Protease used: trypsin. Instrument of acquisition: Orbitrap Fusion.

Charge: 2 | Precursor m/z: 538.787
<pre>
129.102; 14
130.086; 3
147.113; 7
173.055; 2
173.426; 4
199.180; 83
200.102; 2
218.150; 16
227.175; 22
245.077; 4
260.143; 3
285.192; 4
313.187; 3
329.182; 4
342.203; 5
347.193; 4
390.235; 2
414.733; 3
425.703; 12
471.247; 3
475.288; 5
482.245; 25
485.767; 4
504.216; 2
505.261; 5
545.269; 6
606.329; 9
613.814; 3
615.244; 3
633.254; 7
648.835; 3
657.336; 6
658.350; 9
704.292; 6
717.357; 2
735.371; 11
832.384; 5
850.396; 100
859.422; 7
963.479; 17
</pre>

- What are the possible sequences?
  IIDEMKEAK, confident

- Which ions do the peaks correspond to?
  129.102 y1-H2O | 130.086 y1-NH3 | 147.113 y1 | 199.180 a2 | 218.150 y2 | 227.175 b2 | 245.077 internal DE | 260.143 internal MK | 329.182 y3-H2O | 342.203 b3 | 347.193 y3 | 425.703 y7^2 | 471.247 b4 | 475.288 y4 | 482.245 y8^2 | 504.216 internal DEMK | 606.329 y5 | 717.357 y6-H2O | 735.371 y6 | 832.384 y7-H2O | 850.396 y7 | 859.422 b7 | 963.479 y8

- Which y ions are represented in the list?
  y1, y2, y3, y4, y5, y6, y7 and y8.

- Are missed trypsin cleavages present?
  The number of missed sites is 1: after K6.

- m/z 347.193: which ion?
  m/z 347.193 is labelled y3, which refers to the last 3 residues (EAK), charge 1+.

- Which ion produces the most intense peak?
  Peak m/z 850.396 -> y7: the last 7 residues (DEMKEAK), charge 1+.